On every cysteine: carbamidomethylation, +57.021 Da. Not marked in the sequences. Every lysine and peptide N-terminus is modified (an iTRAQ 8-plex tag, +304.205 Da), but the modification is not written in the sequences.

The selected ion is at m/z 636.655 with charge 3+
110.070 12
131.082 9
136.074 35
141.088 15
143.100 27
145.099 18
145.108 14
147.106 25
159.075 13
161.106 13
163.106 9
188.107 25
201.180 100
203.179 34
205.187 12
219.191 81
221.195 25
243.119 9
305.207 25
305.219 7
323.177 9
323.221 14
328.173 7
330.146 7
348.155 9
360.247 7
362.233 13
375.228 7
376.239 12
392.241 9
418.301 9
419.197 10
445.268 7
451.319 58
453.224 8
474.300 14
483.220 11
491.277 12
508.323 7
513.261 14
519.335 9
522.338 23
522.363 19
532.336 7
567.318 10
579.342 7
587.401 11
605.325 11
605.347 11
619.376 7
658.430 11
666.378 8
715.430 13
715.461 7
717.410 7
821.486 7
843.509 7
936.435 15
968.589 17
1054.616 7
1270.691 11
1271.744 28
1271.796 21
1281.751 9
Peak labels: 375.23 = y3 +TVR, 474.30 = y4 +V, 658.43 = y6 +AI, 843.51 = y8 +QG, 362.23 = b1 +G, 491.28 = b2 +E, 605.33 = b3 +N, 936.44 = b6 +ESD
Best candidate: GENESDEQGAIVTVR
Match confidence: 90%
Modified residues: only the fixed ones | Monoisotopic mass: 1906.9539 Da | Intensity explained: 9% | Backbone bonds with an ion: 8 of 14

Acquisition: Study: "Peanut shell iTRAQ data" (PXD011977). The sample was obtained from Arachis hypogaea. Sample conditions: run type: fraction series; material: shell; extract: high-pH reversed-phase peptide fraction; itraq channels: mixed treatment conditions. Digestion enzyme: trypsin. The measurements were made on TripleTOF 5600.